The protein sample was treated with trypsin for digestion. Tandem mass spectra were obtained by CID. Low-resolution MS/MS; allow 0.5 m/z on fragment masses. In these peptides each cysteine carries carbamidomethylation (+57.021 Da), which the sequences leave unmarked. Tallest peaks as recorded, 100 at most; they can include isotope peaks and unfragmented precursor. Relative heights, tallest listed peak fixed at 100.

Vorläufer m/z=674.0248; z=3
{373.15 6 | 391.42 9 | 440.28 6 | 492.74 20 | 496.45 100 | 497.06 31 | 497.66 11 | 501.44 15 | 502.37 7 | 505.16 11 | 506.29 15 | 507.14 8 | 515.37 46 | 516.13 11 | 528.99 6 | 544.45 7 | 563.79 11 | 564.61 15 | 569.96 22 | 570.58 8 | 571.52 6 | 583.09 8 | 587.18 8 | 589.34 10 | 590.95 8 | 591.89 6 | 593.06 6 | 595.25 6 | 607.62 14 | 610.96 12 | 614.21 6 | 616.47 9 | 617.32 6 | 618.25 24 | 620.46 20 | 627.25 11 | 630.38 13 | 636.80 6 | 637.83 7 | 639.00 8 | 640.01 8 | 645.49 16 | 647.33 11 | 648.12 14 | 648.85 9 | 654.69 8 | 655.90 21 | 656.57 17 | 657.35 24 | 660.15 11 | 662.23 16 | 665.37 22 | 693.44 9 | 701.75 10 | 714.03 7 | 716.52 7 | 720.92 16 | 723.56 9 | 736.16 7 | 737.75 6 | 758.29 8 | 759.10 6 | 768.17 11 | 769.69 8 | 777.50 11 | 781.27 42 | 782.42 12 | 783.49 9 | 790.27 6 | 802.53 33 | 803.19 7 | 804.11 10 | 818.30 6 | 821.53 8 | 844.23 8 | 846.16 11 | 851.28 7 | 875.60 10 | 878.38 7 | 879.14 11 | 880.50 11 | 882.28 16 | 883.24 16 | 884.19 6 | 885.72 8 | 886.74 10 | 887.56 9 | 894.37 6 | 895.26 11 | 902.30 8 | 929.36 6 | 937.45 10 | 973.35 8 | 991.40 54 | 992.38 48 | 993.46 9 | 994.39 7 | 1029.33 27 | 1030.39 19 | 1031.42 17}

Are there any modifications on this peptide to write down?
No.

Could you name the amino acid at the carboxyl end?
Residue: lysine (K).

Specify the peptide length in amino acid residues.
16 amino acid residues.

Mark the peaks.
y4 at 505.16, y5 at 618.25, y6 at 781.27, y7 at 894.37, y8 at 991.40, y8^2+ at 496.45, y9^2+ at 569.96, y13^2+ at 821.53, b6 at 768.17, b7 at 882.28, b8 at 1029.33, b8^2+ at 515.37, b9^2+ at 563.79, b10^2+ at 620.46, b11^2+ at 701.75, b12^2+ at 758.29, b13^2+ at 851.28, b14^2+ at 886.74, b15^2+ or y15-H2O^2+ at 937.45, y6 13C at 782.42, b8 13C at 1030.39

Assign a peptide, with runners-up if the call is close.
KYSEFINFPIYLWATK
ID confidence: almost certain, 99%

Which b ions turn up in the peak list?
b6, b7, b8, b9, b10, b11, b12, b13 and b14.

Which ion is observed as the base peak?
The signal at m/z 496.45 corresponds to y8^2+, namely the last 8 residues (PIYLWATK), charge 2+.